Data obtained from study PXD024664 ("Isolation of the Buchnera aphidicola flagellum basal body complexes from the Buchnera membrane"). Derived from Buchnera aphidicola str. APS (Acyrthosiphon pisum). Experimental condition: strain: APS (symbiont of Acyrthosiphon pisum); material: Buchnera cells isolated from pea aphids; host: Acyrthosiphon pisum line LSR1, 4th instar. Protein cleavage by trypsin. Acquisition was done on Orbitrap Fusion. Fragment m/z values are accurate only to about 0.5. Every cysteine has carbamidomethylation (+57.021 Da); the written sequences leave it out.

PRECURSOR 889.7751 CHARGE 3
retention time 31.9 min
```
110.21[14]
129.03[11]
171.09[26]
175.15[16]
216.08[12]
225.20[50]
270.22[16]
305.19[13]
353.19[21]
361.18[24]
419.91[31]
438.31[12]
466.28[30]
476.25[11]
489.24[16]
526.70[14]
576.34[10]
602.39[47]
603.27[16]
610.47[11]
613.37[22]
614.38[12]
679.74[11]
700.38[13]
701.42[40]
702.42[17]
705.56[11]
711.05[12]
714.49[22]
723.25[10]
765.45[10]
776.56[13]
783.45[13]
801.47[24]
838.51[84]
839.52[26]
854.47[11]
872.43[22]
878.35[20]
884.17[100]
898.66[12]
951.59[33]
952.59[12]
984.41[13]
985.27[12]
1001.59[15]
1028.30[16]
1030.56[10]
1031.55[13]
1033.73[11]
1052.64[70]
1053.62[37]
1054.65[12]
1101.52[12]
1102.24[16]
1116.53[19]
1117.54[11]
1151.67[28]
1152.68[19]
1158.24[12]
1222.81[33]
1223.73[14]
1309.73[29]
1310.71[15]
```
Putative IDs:
1. HSQIFSTAEDNQSAVTIHVLQGER 0.99
PTMs: none
Molecular formula: C113H179N35O40
Precursor error: -0.5 ppm
Share of listed intensity explained: 80%
Cleavages seen: 20 of 23
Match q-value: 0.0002
Source protein: Chaperone protein DnaK (dnaK, O32464)
Residues whose order the peaks leave open: H1-S2, N11-Q12, G22-E23
Fragment assignments: imm. H at 110.21, y1+ at 175.15, b2+ at 225.20, b3+ at 353.19, y3+ at 361.18, y7++ at 419.91, a4+ at 438.31, b4+ at 466.28, y4+ at 489.24, y10++ at 576.34, y5+ at 602.39, y5+ 13C at 603.27, b5+ at 613.37, b6+ at 700.38, y6+ at 701.42, y6+ 13C at 702.42, b13-H2O++ at 714.49, b13++ at 723.25, y14++ at 776.56, b7-H2O+ at 783.45, b7+ at 801.47, y7+ at 838.51, y7+ 13C at 839.52, b8-H2O+ at 854.47, b8+ at 872.43, precursor-H2O+++ at 884.17, y16++ at 898.66, y8+ at 951.59, y8+ 13C at 952.59, b9+ at 1001.59, y19++ at 1028.30, b19++ at 1033.73, y9+ at 1052.64, y9+ 13C at 1053.62, y20++ at 1101.52, b10+ at 1116.53, b10+ 13C at 1117.54, y10+ at 1151.67, y10+ 13C at 1152.68, y21++ at 1158.24, y11+ at 1222.81, y11+ 13C at 1223.73, y12+ at 1309.73, y12+ 13C at 1310.71